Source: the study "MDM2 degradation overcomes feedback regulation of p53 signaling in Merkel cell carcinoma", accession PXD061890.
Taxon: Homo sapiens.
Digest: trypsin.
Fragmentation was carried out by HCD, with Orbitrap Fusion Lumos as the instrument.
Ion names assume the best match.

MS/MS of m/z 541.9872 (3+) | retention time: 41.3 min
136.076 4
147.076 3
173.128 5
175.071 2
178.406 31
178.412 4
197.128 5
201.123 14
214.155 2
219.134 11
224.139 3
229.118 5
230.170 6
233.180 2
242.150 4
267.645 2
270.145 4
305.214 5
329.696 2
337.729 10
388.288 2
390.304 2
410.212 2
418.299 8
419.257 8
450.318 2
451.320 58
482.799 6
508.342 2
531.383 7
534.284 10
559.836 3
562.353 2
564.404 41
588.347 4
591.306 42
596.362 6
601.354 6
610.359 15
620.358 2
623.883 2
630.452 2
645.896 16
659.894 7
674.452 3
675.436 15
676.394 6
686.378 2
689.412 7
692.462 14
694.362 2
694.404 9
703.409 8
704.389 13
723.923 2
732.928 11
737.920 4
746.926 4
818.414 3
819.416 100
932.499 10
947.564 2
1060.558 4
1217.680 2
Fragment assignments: {"451.320": "y(1)", "564.404": "y(2)", "692.462": "y(3)", "419.257": "b(1)", "534.284": "b(2)", "591.306": "b(3)", "704.389": "b(4)", "819.416": "b(5)", "932.499": "b(6)", "1060.558": "b(7)", "674.452": "y(3)-H2O", "675.436": "y(3)-NH3", "686.378": "b(4)-H2O", "676.394": "a(4)", "201.123": "int. LD-CO", "214.155": "int. IQ-CO", "229.118": "int. LD", "242.150": "int. IQ", "305.214": "tag ion"}
Peptide call: [+304.2071]-NDGLDIQLK[+304.2071], probable
Chemical formula: C59[13C]14H124N14[15N]4O22; Calculated monoisotopic mass: 1622.9489 Da; Error: -5.6 ppm; Bonds covered: 8 of 8; From protein: Protein diaphanous homolog 3 (DIAPH3, Q9NSV4); Taxon: Homo sapiens